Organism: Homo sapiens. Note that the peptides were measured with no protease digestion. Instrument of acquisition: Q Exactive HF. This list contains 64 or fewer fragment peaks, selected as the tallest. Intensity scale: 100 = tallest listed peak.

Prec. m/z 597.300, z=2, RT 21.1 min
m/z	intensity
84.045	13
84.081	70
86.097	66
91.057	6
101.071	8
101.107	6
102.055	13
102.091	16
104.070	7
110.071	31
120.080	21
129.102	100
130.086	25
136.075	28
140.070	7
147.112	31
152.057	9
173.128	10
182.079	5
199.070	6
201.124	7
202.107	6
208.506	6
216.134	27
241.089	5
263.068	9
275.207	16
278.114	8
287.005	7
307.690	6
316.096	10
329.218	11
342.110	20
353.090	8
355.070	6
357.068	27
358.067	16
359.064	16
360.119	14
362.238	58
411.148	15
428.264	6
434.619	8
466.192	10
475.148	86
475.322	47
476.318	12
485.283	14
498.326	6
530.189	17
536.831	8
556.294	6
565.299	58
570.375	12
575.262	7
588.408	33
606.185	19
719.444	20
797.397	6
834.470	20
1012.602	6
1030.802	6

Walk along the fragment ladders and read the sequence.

Precursor record: m/z 597.300 | charge 2+ | neutral mass 1192.585 Da.

y series (read from the C-terminus; start 19.018, water plus a proton):
y1 147.112: +128.094 = K
y2 275.207: +128.095 = K
y3 362.238: +87.031 = S
y4 475.322: +113.084 = L/I
y5 588.408: +113.086 = L/I
y6 719.444: +131.036 = M
y7 834.470: +115.026 = D
MH+ exceeds the last y ion by 359.12, corresponding to an unread stretch

b ladder, starting at 1.007 for a proton, read from the N-terminus:
b(n) 360.119: +359.112 = an unread stretch
b(n) 475.148: +115.029 = D
b(n) 606.185: +131.037 = M

Result: (359.112 Da)DMLLSKK, incomplete where a mass is shown. Each L may be isoleucine.

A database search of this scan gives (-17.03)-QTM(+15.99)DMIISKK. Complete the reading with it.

The gap of 359.112 is (-17.03)-QTM(+15.99), calculated 359.115.
Calculated mass 1192.583 Da; observed 1192.585 Da.

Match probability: 0.99
Fragment ions:
129.102 y1-H2O
475.148 b4
84.081 immonium K-NH3
86.097 immonium L/I
565.299 precursor-CH4SO(2+)
362.238 y3
475.322 y4
588.408 y5
147.112 y1
216.134 internal SK
130.086 y1-NH3
719.444 y6
834.470 y7
342.110 b3-H2O
606.185 b5
275.207 y2
411.148 b4-CH4SO
360.119 b3
84.045 a1
476.318 y4 isotope
329.218 internal ISK
173.128 internal IS-CO
263.068 internal M(+15.99)D
101.071 immonium Q
201.124 internal IS
101.107 immonium K